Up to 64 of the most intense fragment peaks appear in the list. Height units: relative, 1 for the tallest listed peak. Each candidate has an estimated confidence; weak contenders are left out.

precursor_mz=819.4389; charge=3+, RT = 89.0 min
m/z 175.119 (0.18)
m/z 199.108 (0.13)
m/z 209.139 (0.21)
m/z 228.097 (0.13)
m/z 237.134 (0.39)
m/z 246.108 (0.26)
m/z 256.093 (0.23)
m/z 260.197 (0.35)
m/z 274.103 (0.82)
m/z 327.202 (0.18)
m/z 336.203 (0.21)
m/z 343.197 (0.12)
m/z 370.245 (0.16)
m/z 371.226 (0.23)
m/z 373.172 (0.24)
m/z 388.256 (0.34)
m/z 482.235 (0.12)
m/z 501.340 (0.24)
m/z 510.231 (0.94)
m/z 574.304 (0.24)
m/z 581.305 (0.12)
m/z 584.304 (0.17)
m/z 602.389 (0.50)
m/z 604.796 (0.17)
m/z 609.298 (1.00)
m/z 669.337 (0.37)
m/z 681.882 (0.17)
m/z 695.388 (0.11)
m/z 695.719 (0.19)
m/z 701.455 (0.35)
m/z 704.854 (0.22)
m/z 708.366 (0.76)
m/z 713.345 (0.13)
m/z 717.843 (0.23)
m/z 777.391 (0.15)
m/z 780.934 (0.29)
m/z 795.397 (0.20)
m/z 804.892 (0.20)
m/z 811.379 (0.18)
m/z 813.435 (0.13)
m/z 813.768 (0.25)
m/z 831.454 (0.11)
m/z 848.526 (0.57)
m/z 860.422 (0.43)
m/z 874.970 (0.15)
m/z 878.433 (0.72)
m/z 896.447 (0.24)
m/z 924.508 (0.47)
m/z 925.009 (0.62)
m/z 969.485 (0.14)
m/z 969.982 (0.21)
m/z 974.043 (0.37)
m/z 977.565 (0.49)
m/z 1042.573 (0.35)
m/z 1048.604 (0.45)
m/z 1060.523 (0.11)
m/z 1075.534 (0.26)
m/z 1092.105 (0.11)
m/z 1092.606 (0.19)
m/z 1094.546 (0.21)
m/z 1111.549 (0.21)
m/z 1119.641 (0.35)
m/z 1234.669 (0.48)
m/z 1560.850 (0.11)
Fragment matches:
- y2+, 260.197
- y3+, 388.256
- y4+, 501.340
- y5+, 602.389
- y6+, 701.455
- y7+, 848.526
- y8+, 977.565
- y9+, 1048.604
- y10+, 1119.641
- y11+, 1234.669
- y12++, 681.882
- y14+, 1560.850
- y14++, 780.934
- y15++, 831.454
- y16++, 874.970
- y17++, 924.508
- y18++, 974.043
- y19++, 1042.573
- y19+++, 695.388
- y20++, 1092.105
- b2+, 274.103
- b3+, 373.172
- b4+, 510.231
- b5+, 609.298
- b6+, 708.366
- b7+, 795.397
- b8+, 896.447
- b10+, 1094.546
- b12++, 669.337
- b13++, 704.854
- b15++, 804.892
- b16++, 878.433
- y3-H2O+, 370.245
- y3-NH3+, 371.226
- b2-H2O+, 256.093
- b7-H2O+, 777.391
- b18-H2O++, 969.485
- b18-NH3++, 969.982
- a2+, 246.108
- a4+, 482.235
- a5+, 581.305
- precursor-H2O+++, 813.435
- precursor-NH3+++, 813.768
- int(TP), 199.108
- int(VH-CO), 209.139
- int(VH), 237.134
- int(PTK), 327.202
- int(VHV), 336.203
- int(TIQ), 343.197
- int(PTKDAA), 584.304
- y19+++ isotope, 695.719
- y17++ isotope, 925.009
- y20++ isotope, 1092.606
Peptide candidates:
#1 [Carbamidomethyl]-SEVHVVSTPTKDAAEFVTIQLK: fair, 70%
#2 SE[Carbamidomethyl]VHVVSTPTKDAAEFVTIQLK: speculative, 5%
#3 something else: speculative, 25%
Localization is not certain.
Neutral mass: 2455.295 Da

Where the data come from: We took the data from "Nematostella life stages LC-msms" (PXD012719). Species sampled: Nematostella vectensis. Digested with trypsin. Instrument and fragmentation method: Q Exactive, HCD.